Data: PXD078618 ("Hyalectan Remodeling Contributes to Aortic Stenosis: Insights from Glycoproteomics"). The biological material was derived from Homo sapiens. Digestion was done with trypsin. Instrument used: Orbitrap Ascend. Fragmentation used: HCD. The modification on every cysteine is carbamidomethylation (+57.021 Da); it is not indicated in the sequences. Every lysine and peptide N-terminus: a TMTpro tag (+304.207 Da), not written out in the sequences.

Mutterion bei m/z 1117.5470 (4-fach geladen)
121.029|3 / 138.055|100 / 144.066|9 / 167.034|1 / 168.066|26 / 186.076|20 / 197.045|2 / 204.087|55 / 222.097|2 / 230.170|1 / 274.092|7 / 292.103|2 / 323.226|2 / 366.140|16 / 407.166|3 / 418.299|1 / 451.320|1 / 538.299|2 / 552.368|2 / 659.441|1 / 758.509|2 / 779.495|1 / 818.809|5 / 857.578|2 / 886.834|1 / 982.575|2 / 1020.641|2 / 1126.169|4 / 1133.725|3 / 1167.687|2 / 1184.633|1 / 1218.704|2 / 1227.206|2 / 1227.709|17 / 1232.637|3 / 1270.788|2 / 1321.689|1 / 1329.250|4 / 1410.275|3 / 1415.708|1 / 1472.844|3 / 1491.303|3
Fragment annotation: no assignments
Rank 1: not identified